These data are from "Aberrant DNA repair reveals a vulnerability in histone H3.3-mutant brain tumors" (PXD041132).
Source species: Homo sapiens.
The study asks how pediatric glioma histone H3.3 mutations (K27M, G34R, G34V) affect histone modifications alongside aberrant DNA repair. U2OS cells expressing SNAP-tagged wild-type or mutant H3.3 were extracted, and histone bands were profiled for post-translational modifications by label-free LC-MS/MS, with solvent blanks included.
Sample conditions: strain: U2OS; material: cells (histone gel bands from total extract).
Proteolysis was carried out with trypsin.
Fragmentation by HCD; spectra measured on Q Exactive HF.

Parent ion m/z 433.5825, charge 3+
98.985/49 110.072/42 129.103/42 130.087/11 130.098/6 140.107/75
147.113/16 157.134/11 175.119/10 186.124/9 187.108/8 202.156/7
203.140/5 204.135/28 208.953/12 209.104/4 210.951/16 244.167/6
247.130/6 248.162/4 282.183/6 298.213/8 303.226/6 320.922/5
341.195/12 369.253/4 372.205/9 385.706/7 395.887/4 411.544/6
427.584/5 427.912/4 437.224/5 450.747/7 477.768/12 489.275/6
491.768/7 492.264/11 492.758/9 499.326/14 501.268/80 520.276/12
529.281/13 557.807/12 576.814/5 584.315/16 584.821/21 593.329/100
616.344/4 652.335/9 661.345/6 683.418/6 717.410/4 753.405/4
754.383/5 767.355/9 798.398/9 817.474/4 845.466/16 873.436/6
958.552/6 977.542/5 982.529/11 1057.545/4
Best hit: IK(+56.03)TFRQQHGK, 90%
Mods: propionylation on K2 | Elemental formula: C58H95N19O15 | Share of listed intensity explained: 51% | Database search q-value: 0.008 | Taxon: Homo sapiens | Stretches of unproven order: R5-Q7
Fragment assignments: y1 = 147.113; y2 = 204.135; y3 = 341.195; y6 = 753.405; y7^2+ = 450.747; y8^2+ = 501.268; y9^2+ = 593.329; y9^3+ = 395.887; b2 = 298.213; b7 = 958.552; b9^2+ = 576.814; y1-H2O = 129.103; y1-NH3 = 130.087; y2-H2O = 186.124; y2-NH3 = 187.108; y8-H2O^2+ = 492.264; y8-NH3^2+ = 492.758; y9-H2O^2+ = 584.315; y9-NH3^2+ = 584.821; precursor-H2O^3+ = 427.584; precursor-NH3^3+ = 427.912; imm(H) = 110.072